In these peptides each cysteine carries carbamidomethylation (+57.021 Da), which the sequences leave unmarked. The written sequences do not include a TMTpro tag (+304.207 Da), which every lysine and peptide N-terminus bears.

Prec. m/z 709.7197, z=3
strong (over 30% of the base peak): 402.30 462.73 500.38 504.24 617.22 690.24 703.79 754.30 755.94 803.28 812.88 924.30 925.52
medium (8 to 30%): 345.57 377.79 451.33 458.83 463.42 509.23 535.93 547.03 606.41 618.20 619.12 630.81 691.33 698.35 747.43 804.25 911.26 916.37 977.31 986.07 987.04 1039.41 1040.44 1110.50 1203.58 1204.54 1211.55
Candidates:
1. ENAALLTAN(+0.98)GLHLSQNR	98%
Elemental formula: C84[13C]7H152N26[15N]2O30
Bonds covered: 12 of 16
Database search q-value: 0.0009
From protein: Synaptopodin (SYNPO, Q8N3V7)
Location: 276-292
Organism: Homo sapiens
Neutral mass: 2126.137 Da
Order not fixed by the main ion series: E1-A3, S14-N16
Ion assignments: 345.57 is b4²⁺, 377.79 is y6²⁺, 402.30 is b5²⁺, 458.83 is b6²⁺, 462.73 is y8²⁺, 504.24 is y4, 509.23 is b7²⁺, 535.93 is b8-H2O²⁺, 606.41 is y11²⁺, 617.22 is y5, 618.20 is y5 M+1, 619.12 is b3, 630.81 is b10²⁺, 690.24 is b4, 691.33 is b4 M+1, 703.79 is parent-H2O³⁺, 754.30 is y6, 755.94 is b12²⁺, 803.28 is b5, 804.25 is b5 M+1, 812.88 is b13²⁺, 916.37 is b6, 924.30 is y8, 977.31 is b16²⁺, 1039.41 is y9, 1040.44 is y9 M+1, 1110.50 is y10, 1203.58 is b9, 1204.54 is b9 M+1, 1211.55 is y11

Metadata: Taxonomy: Homo sapiens. The study asks how extracellular matrix remodelling in heart failure changes the RNA-binding protein hnRNPC, its localisation to the sarcomeric Z-disk, and alternative splicing. The proteomics part uses hnRNPC immunoprecipitation and TMT-labelled quantitative proteomics. Enzyme used for proteolysis: trypsin. Acquired on Orbitrap Fusion Lumos with CID. The fragment scans are low resolution (about ±0.5 m/z).